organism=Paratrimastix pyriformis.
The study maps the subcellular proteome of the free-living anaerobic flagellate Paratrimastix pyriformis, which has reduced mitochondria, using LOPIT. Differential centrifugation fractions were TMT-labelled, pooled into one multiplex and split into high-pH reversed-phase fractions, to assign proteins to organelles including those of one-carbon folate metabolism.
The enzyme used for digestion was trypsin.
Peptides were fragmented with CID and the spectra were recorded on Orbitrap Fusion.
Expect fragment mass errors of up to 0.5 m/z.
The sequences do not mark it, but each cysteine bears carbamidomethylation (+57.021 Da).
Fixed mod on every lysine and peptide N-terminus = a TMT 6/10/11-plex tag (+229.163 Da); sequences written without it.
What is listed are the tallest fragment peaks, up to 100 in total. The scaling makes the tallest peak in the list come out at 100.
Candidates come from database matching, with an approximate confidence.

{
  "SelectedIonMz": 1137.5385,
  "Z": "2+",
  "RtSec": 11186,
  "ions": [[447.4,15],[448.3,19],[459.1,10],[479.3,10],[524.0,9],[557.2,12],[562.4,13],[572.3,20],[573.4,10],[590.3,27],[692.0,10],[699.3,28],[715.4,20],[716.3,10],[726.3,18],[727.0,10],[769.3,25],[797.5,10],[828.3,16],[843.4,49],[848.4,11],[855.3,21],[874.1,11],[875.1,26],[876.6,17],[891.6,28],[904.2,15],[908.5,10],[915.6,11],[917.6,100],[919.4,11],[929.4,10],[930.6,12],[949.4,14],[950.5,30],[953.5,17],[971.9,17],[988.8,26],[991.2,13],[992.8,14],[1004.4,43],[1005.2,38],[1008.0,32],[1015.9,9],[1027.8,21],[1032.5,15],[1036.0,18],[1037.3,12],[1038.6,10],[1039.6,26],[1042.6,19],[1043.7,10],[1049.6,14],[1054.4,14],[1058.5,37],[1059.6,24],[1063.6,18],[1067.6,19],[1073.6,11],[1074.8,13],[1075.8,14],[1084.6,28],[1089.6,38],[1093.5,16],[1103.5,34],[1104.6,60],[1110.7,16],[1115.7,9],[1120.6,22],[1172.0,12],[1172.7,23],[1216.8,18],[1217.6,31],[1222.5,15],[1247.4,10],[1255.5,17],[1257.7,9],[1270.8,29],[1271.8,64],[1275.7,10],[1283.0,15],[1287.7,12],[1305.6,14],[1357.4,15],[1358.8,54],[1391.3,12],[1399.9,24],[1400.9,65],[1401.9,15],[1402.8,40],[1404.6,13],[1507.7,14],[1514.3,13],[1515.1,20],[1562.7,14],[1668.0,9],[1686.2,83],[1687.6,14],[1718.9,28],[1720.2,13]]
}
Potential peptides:
1. EVDAALTEIVEGGGFEDYM (55%)
Precursor neutral mass: 2273.062 Da
Peak labels: y9 1004.4, b8 1058.5, y10 1103.5, b10 1270.8, b11 1399.9, b8 isotope 1059.6, b5 715.4, b6 828.3, y4 557.2, b7 929.4, b5 isotope 716.3